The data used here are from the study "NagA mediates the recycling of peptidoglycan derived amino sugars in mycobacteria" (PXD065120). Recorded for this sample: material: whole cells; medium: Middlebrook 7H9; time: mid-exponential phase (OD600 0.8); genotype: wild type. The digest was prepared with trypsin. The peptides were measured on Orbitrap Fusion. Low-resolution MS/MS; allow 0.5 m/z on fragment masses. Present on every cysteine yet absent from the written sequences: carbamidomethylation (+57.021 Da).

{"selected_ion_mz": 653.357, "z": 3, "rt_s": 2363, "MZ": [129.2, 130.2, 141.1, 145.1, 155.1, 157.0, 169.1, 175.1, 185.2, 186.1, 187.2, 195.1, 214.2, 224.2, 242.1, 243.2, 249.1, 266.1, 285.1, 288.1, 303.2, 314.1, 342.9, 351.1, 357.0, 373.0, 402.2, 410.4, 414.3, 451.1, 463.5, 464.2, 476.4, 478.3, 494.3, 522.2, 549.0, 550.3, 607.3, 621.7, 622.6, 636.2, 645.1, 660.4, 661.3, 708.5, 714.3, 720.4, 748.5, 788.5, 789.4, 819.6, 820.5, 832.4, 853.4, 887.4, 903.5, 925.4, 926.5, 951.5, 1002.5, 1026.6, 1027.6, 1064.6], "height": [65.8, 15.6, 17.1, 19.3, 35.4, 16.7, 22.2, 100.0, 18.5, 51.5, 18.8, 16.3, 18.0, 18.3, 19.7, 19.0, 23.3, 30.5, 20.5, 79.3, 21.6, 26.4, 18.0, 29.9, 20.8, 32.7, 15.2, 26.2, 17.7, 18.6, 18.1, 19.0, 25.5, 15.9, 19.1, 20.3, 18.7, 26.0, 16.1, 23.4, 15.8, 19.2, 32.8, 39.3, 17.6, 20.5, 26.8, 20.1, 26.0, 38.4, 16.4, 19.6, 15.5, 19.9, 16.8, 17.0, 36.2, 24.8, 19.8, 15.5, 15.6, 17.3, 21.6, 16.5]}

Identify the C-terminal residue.
Arginine (R).

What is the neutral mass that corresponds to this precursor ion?
The value is 1957.049 Da, the product of (m/z − 1.00728) and 3.

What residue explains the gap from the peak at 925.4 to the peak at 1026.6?
The distance between the peaks is 101.2, which fits the residue mass of threonine (T), 101.0.

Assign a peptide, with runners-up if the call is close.
HQGQVVAVLTHQTALAER
Confidence: 99%

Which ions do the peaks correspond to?
175.1	y1
249.1	b2-NH3
266.1	b2
410.4	b8 2+
463.5	y8 2+
550.3	b5
660.4	y6
661.3	y6 M+1
720.4	b7
788.5	y7
789.4	y7 M+1
925.4	y8
1026.6	y9

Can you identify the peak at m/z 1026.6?
The signal at m/z 1026.6 is annotated y9: the last 9 residues (THQTALAER), charge 1+.